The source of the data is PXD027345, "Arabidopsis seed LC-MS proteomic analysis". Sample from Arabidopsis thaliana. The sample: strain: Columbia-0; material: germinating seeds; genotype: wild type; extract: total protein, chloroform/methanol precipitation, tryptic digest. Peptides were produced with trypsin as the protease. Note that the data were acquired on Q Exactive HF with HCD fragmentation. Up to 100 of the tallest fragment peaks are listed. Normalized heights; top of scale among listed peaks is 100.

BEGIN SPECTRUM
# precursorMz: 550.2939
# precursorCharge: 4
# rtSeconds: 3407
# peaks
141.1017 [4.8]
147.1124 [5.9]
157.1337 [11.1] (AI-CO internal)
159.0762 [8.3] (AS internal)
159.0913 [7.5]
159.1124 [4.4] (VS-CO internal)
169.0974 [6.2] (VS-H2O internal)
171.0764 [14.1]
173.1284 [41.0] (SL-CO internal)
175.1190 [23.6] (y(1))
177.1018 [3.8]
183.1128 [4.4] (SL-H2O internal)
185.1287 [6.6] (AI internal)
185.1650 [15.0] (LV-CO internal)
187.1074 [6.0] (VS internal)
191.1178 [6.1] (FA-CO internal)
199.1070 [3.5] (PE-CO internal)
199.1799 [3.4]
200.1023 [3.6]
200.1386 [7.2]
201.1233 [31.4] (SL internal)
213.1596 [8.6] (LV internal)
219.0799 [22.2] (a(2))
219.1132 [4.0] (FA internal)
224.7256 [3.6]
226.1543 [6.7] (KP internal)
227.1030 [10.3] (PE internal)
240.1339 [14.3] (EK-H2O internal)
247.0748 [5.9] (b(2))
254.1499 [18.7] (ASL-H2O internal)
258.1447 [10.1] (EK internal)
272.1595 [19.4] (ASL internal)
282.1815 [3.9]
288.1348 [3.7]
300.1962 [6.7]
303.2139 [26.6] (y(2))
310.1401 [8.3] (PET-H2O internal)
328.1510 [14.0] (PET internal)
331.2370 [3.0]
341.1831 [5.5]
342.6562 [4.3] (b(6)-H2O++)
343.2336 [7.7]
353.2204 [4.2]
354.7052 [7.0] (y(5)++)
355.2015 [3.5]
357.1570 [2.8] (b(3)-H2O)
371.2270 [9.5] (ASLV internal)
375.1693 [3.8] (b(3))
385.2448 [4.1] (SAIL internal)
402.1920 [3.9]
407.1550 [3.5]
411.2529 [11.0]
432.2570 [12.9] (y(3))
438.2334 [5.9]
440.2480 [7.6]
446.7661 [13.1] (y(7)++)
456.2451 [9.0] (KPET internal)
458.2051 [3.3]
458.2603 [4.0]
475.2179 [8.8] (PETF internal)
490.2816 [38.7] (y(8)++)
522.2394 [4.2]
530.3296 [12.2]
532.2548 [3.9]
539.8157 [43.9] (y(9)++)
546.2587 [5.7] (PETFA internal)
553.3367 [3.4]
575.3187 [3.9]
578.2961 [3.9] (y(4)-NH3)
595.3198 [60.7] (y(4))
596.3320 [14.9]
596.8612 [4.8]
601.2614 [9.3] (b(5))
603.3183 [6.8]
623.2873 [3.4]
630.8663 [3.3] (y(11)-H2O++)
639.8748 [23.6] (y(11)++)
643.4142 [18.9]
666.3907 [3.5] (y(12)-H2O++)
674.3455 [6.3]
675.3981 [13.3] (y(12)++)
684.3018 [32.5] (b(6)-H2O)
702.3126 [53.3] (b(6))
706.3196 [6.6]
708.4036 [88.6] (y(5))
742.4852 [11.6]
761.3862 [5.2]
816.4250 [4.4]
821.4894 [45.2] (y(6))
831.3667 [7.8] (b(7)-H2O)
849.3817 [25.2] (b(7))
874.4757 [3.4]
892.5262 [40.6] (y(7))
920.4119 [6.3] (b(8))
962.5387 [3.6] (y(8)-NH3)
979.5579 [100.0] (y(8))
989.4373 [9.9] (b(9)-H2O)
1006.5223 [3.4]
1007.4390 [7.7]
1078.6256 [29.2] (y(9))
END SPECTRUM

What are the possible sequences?
1. DMKPETFASLVSAILYEKR | very high

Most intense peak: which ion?
m/z 979.5579 is assigned as y(8), that is, the last 8 residues (SAILYEKR), charge 1+.

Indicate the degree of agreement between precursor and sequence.
Theoretical m/z = 550.2936, thus error = +0.5 ppm.

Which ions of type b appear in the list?
b2, b3, b5, b6, b7 and b8.

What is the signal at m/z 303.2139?
The peak at m/z 303.2139 belongs to y(2), i.e. the last 2 residues (KR), charge 1+.